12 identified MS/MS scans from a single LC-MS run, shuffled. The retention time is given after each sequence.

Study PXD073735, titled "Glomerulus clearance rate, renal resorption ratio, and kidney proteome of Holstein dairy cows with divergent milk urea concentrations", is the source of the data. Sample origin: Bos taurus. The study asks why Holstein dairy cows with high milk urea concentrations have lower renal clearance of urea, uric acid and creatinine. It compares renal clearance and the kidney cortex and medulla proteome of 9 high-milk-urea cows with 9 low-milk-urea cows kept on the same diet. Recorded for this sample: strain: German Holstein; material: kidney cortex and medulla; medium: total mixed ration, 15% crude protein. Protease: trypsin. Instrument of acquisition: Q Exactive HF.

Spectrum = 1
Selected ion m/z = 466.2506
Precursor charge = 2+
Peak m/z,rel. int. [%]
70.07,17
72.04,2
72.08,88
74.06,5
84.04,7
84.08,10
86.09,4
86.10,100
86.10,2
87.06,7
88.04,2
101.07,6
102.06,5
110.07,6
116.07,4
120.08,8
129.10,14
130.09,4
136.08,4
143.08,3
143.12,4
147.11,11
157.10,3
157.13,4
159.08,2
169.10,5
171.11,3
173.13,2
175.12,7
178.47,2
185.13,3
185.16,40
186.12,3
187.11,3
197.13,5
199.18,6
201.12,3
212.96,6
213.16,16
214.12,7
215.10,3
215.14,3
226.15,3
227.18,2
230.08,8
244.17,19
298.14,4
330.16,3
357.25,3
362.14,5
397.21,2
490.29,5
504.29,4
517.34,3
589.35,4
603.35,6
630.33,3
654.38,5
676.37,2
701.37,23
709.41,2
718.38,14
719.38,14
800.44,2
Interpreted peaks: y1 +K = 147.11, y2 +P = 244.17, y3 +L = 357.25, y4 +M[Oxidation] = 504.29, y5 +V = 603.35, y6 +D = 718.38, b3 +GGV = 214.12, y1-18 = 129.10, y1-17 = 130.09, y2-18 = 226.15, y6-64 = 654.38, a2 = 87.06, a3 = 186.12, int(GV) = 157.10, int(VD-28) = 187.11, int(VD) = 215.10, int(DVM[Oxidation]) = 362.14, imm(P) = 70.07, imm(V) = 72.08, imm(K-17) = 84.08, imm(L/I) = 86.10, imm(D) = 88.04
Leading candidate: GGVDVM[Oxidation]LPK, probability 99%
Elution time: 46.2 minutes

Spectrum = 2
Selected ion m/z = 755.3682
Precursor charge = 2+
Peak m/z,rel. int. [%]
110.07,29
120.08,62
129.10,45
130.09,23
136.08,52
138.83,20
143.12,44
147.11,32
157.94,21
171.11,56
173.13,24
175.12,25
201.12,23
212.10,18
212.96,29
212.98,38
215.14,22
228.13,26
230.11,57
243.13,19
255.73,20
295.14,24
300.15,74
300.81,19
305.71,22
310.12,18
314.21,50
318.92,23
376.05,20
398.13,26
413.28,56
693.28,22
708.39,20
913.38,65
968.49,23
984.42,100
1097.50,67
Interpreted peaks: y1 +R = 175.12, y7 = 913.38, y8 +A = 984.42, y9 +I = 1097.50, b2 +GL = 171.11, b3 +E = 300.15, a2 = 143.12, imm(F) = 120.08
Leading candidate: GLELIASENFC[Propionamide]SR, probability 99%
Elution time: 70.4 minutes

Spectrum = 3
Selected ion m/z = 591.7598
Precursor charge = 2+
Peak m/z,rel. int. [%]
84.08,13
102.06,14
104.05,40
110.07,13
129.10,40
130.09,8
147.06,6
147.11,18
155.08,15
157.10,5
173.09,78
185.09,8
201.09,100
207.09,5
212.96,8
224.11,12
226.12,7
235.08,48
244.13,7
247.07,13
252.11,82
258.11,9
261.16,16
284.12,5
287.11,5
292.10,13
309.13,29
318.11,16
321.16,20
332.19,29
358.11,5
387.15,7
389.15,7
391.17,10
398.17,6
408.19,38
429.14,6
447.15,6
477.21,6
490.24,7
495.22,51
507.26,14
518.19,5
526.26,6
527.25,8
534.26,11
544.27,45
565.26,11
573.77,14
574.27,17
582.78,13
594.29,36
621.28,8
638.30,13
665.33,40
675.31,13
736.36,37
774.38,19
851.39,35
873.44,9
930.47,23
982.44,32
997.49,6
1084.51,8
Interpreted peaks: y1 +K = 147.11, y2 +C[Propionamide] = 321.16, y3 +S = 408.19, y4 +S = 495.22, y5 +V = 594.29, y6 +A = 665.33, y7 +A = 736.36, y8 +D = 851.39, y9 +M = 982.44, b2 +AE = 201.09, b4 +MD = 447.15, b5 +A = 518.19, y1-18 = 129.10, y1-17 = 130.09, y4-18 = 477.21, b4-18 = 429.14, a2 = 173.09, int(MD) = 247.07, int(DAA) = 258.11, int(MDA) = 318.11, int(MDAA) = 389.15, imm(K-17) = 84.08, imm(E) = 102.06, imm(M) = 104.05
Leading candidate: AEMDAAVSSC[Propionamide]K, probability 99%
Probable co-eluting peptide: NHGVVMPDANK, 2+, precursor 591.29. Ions: b2 = 252.11, y2 = 261.16, b3 = 309.13, y3 = 332.19, b5 = 507.26, y5 = 544.27, b6 = 638.30, y6 = 675.31, y7 = 774.38, y8 = 873.44, y9 = 930.47
Elution time: 26.2 minutes

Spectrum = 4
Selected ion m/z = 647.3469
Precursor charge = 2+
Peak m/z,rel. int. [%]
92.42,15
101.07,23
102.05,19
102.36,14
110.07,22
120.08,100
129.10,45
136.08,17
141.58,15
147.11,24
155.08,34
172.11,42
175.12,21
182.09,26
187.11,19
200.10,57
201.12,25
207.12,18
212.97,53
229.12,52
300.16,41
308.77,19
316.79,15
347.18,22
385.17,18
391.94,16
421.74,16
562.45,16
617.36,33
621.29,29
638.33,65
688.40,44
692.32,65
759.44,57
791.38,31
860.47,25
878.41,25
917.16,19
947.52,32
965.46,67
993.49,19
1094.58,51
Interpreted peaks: y1 +K = 147.11, y6 = 617.36, y7 +A = 688.40, y8 +A = 759.44, y9 +T = 860.47, y10 +S = 947.52, y11 +F = 1094.58, b2 +QA = 200.10, b3 +F = 347.18, y1-18 = 129.10, y2-17 = 201.12, y9-18^2+ = 421.74, b2-18 = 182.09, a1 = 101.07, a2 = 172.11, prec-18^2+ = 638.33, imm(F) = 120.08
Leading candidate: QAFSTAAALQSAK, probability 90%
Elution time: 46.0 minutes

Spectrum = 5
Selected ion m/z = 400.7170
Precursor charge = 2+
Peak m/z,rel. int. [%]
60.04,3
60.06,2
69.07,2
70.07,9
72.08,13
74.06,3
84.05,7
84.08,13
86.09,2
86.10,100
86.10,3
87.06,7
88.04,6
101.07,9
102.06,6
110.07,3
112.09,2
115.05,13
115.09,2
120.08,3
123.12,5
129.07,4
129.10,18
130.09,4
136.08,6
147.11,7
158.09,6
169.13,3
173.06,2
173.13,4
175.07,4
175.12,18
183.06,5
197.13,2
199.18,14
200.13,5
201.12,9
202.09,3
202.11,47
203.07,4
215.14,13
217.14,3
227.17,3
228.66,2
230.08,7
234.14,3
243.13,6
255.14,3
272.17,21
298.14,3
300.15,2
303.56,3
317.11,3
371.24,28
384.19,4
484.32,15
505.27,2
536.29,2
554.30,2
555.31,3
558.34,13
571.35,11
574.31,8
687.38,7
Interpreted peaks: y1 +R = 175.12, y2 +P = 272.17, y3 +V = 371.24, y4 +L = 484.32, y5 +S = 571.35, b2 +GG = 115.05, b3 +D = 230.08, b4 +S = 317.11, y1-17 = 158.09, y2-17 = 255.14, a2 = 87.06, int(VP-28) = 169.13, int(GD) = 173.06, int(SL-28) = 173.13, int(DS-28) = 175.07, int(VP) = 197.13, int(SL) = 201.12, int(DS) = 203.07, imm(S) = 60.04, imm(P) = 70.07, imm(V) = 72.08, imm(L/I) = 86.10, imm(D) = 88.04, imm(R-17) = 112.09
Leading candidate: GGDSLVPR, probability 99%
Elution time: 32.0 minutes

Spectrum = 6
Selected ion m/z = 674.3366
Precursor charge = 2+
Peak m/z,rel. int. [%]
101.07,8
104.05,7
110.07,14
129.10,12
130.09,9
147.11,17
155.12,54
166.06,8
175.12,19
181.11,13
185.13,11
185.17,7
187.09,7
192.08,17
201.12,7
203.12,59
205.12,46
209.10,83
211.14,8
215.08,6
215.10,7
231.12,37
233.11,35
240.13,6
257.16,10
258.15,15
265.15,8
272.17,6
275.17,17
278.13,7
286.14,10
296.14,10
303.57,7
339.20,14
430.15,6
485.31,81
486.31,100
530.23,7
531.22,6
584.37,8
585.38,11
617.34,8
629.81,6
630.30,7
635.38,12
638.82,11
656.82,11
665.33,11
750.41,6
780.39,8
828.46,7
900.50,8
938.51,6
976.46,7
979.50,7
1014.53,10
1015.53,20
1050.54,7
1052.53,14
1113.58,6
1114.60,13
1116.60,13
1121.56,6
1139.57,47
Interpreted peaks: y1 +R = 175.12, y5 = 635.38, y6 +D = 750.41, y8 +ST = 938.51, y9 +N = 1052.53, y10 +S = 1139.57, y11^2+ +H = 638.82, b2 +AH = 209.10, b3 +S = 296.14, y10-18 = 1121.56, y11-18^2+ = 629.81, y11-17^2+ = 630.30, b3-18 = 278.13, a2 = 181.11, prec-18^2+ = 665.33, imm(H) = 110.07
Leading candidate: AHSNSTDIISFR, probability 99%
Elution time: 48.9 minutes

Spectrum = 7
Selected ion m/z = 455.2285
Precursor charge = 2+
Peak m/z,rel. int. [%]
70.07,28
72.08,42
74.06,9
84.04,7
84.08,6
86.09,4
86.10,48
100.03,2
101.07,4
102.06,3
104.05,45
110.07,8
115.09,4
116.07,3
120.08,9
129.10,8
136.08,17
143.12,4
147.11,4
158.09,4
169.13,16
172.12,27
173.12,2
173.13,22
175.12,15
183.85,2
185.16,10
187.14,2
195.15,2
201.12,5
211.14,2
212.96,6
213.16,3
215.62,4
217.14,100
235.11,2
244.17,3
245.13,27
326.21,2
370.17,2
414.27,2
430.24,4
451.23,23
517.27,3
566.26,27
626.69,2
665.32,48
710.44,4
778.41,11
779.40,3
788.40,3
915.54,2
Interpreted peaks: y1 +R = 175.12, y3 +FE = 451.23, y4 +D = 566.26, y5 +V = 665.32, y6 +L = 778.41, b2 +ML = 245.13, y1-17 = 158.09, a2 = 217.14, int(LV-28) = 185.16, int(LV) = 213.16, imm(V) = 72.08, imm(E-18) = 84.04, imm(L/I) = 86.10, imm(E) = 102.06, imm(M) = 104.05, imm(F) = 120.08
Leading candidate: MLVDFER, probability 99%
Elution time: 57.8 minutes

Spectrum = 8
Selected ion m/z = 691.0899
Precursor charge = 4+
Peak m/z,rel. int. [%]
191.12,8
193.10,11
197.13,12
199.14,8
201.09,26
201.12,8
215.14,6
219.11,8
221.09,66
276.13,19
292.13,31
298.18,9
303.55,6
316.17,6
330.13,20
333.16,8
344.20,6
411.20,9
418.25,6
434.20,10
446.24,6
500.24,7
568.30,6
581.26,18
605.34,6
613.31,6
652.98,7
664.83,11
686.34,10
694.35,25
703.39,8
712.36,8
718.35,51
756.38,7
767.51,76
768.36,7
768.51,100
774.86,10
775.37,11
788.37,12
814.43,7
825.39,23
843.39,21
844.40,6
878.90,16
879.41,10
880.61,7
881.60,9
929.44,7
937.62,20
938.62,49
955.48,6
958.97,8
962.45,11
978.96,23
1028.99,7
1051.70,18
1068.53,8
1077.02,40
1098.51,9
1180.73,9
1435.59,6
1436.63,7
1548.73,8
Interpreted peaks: y4 = 434.20, y5 +F = 581.26, y6 +L = 694.35, y7 +M = 825.39, y8 +H = 962.45, y13 = 1548.73, y13^2+ = 774.86, y14^2+ +H = 843.39, y15^2+ +A = 878.90, y17^2+ +TV = 978.96, y17^3+ = 652.98, y19^2+ +PV = 1077.02, y19^3+ = 718.35, b2 +YG = 221.09, b3 +A = 292.13, a2 = 193.10, int(GAF) = 276.13, int(PVT) = 298.18, int(GAFG) = 333.16, int(PVTVAH) = 605.34
Leading candidate: YGAFGLPVTVAHLQDETHMLFGSDR, probability 99%
Probable co-eluting peptide: AEELGLPILGVLR, 2+, precursor 690.41. Ions: b2 = 201.09, b3 = 330.13, b5 = 500.24, y7 = 767.51, y9 = 937.62
Elution time: 87.9 minutes

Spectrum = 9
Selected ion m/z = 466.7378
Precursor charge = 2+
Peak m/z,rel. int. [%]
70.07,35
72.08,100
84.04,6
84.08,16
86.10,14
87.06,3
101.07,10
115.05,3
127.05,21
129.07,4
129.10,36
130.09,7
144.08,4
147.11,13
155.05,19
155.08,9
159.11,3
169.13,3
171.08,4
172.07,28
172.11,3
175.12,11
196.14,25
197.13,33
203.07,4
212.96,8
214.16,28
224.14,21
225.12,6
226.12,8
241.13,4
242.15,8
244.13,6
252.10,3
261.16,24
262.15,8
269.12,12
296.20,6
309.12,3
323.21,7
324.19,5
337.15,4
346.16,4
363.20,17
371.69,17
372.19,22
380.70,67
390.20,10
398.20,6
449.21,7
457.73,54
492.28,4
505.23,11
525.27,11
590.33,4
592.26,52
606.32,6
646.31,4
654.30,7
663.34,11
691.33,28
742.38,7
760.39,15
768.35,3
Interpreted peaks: y1 +K = 147.11, y2 +N = 261.16, y3 +E = 390.20, y4 +D = 505.23, y5 +S = 592.26, y6 +V = 691.33, y6^2+ = 346.16, b2 +QL = 242.15, y1-18 = 129.10, y1-17 = 130.09, y2-17 = 244.13, y3-18 = 372.19, b2-18 = 224.14, b2-17 = 225.12, b3-18 = 323.21, b3-17 = 324.19, b5-18 = 525.27, b6-18 = 654.30, b7-18 = 768.35, a1 = 101.07, a2 = 214.16, prec-18^2+ = 457.73, int(SD) = 203.07, imm(V) = 72.08, imm(E-18) = 84.04, imm(K-17) = 84.08, imm(L/I) = 86.10, imm(N) = 87.06
Leading candidate: QLVSDENK, probability 99%
Elution time: 16.6 minutes

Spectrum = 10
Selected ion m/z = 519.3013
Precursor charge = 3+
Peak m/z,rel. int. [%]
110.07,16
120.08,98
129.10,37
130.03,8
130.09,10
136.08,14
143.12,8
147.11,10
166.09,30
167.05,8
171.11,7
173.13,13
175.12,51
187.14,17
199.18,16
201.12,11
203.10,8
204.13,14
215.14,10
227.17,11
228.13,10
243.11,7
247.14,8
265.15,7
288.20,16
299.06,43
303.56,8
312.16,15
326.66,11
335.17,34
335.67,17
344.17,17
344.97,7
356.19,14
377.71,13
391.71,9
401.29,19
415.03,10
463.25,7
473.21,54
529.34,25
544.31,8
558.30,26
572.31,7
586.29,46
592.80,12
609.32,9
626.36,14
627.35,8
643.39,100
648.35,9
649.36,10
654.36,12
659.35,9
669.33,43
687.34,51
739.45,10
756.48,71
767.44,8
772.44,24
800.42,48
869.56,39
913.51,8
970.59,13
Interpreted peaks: y1 +R = 175.12, y2 +L = 288.20, y3 +L = 401.29, y4 +Q = 529.34, y5 +N = 643.39, y6 +L = 756.48, y7 +L = 869.56, y8 +T = 970.59, b4 = 473.21, b5 +L = 586.29, b6 +T = 687.34, b6^2+ = 344.17, b7 +L = 800.42, b8 +L = 913.51, y5-17 = 626.36, y6-17 = 739.45, b6-18 = 669.33, b6-18^2+ = 335.17, b7-18^2+ = 391.71, a5 = 558.30, a6 = 659.35, a7 = 772.44, int(LT-28) = 187.14, int(LL-28) = 199.18, int(LT) = 215.14, int(LL) = 227.17, int(NL) = 228.13, int(NQ) = 243.11, int(LNQ) = 356.19
Leading candidate: RDSNLTLLNQLLR, probability 99%
Elution time: 86.4 minutes

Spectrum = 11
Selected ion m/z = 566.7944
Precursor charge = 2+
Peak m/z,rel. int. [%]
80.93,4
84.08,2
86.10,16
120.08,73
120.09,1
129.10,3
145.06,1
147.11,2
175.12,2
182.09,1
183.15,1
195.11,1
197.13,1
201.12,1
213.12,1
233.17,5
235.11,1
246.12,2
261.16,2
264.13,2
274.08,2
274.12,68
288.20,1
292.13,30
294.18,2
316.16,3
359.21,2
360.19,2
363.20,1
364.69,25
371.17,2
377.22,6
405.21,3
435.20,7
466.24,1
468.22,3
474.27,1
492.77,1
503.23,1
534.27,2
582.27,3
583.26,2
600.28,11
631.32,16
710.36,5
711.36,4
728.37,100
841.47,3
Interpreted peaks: y1 +K = 147.11, y2 +N = 261.16, y3 +C[Propionamide] = 435.20, y4 +V = 534.27, y5 +P = 631.32, y5^2+ = 316.16, y6 +P = 728.37, y6^2+ = 364.69, y7 +L = 841.47, b2 +GS = 145.06, b3 +F = 292.13, b4 +L = 405.21, y1-18 = 129.10, y6-17 = 711.36, b3-18 = 274.12, a3 = 264.13, a4 = 377.22, int(PP) = 195.11, int(PV) = 197.13, int(SF) = 235.11, int(PPV) = 294.18, int(PVC[Propionamide]) = 371.17, int(PPVC[Propionamide]) = 468.22, int(PPVC[Propionamide]N) = 582.27, imm(K-17) = 84.08, imm(L/I) = 86.10, imm(F) = 120.08
Leading candidate: GSFLPPVC[Propionamide]NK, probability 99%
Elution time: 53.3 minutes

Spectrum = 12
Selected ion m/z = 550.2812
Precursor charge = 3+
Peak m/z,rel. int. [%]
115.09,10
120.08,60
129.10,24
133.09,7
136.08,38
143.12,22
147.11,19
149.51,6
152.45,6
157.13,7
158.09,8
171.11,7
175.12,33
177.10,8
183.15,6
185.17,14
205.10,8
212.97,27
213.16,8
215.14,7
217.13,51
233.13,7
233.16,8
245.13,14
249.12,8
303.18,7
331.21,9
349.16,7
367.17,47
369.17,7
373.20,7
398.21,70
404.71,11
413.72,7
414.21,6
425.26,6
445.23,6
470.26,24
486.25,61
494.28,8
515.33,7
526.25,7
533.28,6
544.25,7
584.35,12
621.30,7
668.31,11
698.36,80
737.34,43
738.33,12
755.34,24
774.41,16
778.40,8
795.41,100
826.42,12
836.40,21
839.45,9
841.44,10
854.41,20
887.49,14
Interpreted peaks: y1 +R = 175.12, y3 +GV = 331.21, y4 +Y = 494.28, y6 +FG = 698.36, y7 +P = 795.41, y7^2+ = 398.21, b3 +TQH = 367.17, b6 +PFG = 668.31, b7 +S = 755.34, b8 +V = 854.41, y1-17 = 158.09, y7-17 = 778.40, b3-18 = 349.16, b7-18 = 737.34, b7-18^2+ = 369.17, b8-18 = 836.40, a8 = 826.42, int(PF-28) = 217.13, int(PF) = 245.13, int(PFGYGV) = 621.30, imm(F) = 120.08, imm(Y) = 136.08
Leading candidate: TQHPFGSVPFGYGVR, probability 99%
Elution time: 66.5 minutes